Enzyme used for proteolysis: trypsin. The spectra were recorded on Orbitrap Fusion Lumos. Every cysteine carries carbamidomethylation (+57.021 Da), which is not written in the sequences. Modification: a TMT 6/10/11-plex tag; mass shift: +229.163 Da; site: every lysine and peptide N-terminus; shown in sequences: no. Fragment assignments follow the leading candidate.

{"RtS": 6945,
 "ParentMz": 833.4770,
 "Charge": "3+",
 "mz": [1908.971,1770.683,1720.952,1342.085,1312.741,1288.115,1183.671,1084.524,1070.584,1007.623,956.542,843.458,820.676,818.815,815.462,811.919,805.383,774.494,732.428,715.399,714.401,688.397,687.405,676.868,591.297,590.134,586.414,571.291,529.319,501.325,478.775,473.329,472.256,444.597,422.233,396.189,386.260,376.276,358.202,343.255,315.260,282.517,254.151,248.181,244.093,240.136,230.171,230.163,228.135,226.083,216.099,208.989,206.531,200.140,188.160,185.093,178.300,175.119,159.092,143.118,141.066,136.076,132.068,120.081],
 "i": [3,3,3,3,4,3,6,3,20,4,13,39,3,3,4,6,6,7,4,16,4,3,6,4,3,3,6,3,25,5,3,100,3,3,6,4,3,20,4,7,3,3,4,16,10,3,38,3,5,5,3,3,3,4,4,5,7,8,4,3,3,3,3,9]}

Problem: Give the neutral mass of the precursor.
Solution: First m/z − 1.00728, then × 3: 2497.409 Da.

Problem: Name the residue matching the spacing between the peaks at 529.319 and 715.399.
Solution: That is a gap of 186.080, so it matches tryptophan (W) (residue mass 186.079).

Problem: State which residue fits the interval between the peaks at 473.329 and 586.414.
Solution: Observed difference: 113.085. Matching residue: leucine or isoleucine (L/I). Residue mass: 113.084.

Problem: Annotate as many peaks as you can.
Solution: 159.092 -> imm(W); 200.140 -> int(LN-CO); 216.099 -> int(NE-CO); 226.083 -> int(NE-H2O); 228.135 -> int(LN); 230.171 -> intact tag; 244.093 -> int(NE); 315.260 -> a_1; 343.255 -> b_1; 376.276 -> y_1; 473.329 -> y_2; 501.325 -> a_3; 529.319 -> b_3; 586.414 -> y_3; 687.405 -> a_4; 715.399 -> b_4; 774.494 -> y_5; 815.462 -> a_5; 843.458 -> b_5; 956.542 -> b_6; 1070.584 -> b_7; 1183.671 -> b_8

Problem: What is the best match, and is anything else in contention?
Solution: {"LGEWQLNLQGINESTIPK": "99%"}

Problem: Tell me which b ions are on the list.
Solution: b1, b3, b4, b5, b6, b7 and b8.

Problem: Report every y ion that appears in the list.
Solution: y1, y2, y3 and y5.

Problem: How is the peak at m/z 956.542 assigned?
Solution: The ion observed at m/z 956.542 is b_6. It represents the first 6 residues (LGEWQL), charge 1+.